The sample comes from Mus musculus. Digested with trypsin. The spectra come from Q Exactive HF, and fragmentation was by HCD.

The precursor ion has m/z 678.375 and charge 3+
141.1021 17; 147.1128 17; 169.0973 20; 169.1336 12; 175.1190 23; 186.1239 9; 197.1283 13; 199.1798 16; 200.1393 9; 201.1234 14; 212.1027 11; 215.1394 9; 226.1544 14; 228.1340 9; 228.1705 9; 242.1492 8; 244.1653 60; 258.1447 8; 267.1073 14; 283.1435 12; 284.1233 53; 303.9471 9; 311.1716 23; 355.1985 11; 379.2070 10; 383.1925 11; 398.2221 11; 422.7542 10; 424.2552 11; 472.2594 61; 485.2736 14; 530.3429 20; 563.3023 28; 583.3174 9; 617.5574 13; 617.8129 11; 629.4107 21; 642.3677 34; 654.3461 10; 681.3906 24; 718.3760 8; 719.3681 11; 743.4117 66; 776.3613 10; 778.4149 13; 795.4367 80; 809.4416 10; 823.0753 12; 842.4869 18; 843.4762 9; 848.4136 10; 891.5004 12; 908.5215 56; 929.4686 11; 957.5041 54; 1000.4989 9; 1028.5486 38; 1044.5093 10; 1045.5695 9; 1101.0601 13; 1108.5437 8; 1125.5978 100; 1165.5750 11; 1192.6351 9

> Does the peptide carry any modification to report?
Nope.

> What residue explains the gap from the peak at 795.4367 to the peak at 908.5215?
A residue mass of 113.0841, that of leucine or isoleucine (L/I), matches the observed gap of 113.0848.

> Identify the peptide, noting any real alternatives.
VKAGEPVNIPADVTGLPMPK
Probability correct: 0.99
Also possible: n/a

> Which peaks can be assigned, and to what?
y11 1125.5978
b8 795.4367
y7 743.4117
y4 472.2594
y2 244.1653
b9 908.5215
y9 957.5041
internal GEP 284.1233
y10 1028.5486
y6 642.3677
y11 2+ 563.3023
b7 681.3906
internal PVN 311.1716
internal PA 169.0973
y8 842.4869
y1 147.1128
b3-H2O 2+ 141.1021
y2-H2O 226.1544
internal VT 201.1234
b5 485.2736
b8-NH3 778.4149
internal PV 197.1283
b9-NH3 891.5004
internal PV-CO 169.1336
internal GEPV 383.1925
internal PVNI 424.2552
b8 2+ 398.2221
internal KA 200.1393
internal NI 228.1340
b2 228.1705
internal VTG 258.1447

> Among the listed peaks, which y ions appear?
y1, y2, y4, y6, y7, y8, y9, y10 and y11.

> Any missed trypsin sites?
Missed after K2; count 1.